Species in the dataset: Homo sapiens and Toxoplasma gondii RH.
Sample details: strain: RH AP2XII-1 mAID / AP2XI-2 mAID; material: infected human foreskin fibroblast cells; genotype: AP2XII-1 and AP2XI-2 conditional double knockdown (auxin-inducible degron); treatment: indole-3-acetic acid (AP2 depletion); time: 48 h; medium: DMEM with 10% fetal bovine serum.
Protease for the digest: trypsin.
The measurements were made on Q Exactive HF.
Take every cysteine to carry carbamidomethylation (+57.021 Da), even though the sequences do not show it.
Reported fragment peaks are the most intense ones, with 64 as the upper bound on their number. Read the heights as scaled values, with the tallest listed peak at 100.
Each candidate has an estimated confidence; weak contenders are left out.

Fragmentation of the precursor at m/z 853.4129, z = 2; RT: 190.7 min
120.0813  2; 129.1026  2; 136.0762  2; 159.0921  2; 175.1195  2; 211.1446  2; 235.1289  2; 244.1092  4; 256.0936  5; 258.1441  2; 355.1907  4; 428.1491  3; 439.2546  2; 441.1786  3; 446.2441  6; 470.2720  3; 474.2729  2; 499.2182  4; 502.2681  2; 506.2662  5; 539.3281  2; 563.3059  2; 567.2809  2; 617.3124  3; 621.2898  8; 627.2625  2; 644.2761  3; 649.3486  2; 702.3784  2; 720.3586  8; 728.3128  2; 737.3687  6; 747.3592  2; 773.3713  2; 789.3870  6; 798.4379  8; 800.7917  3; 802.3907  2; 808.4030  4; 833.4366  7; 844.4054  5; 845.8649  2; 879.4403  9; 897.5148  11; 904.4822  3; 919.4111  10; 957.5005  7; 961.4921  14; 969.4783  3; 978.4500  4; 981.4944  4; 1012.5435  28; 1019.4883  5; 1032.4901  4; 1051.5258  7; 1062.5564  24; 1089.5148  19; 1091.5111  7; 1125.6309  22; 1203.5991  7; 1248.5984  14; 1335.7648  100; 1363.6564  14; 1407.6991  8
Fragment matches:
- y4, 506.2662
- y5 +D, 621.2898
- y6 +V, 720.3586
- y7 +I, 833.4366
- y8 +A, 904.4822
- y9 +G, 961.4921
- y10 +T, 1062.5564
- y12 +GE, 1248.5984
- y13 +D, 1363.6564
- b2 +WG, 244.1092
- b6, 644.2761
- y1-H2O, 129.1026
- y2-H2O, 258.1441
- precursor-H2O²⁺, 844.4054
- immonium W, 159.0921
Call: WGVDGETGAIVDMVEK, 99%
Calculated mass: 1704.8029 Da; Matched intensity: 25%; Protein's organism: Toxoplasma gondii; Residues whose order the peaks leave open: W1-G2, G5-E6, M13-K16
Looks chimeric with: TPVGFIGLGNMGNPMAK [z=2] - y4 446.2441, b5 502.2681, y6 617.3124, y9 919.4111, y11 1089.5148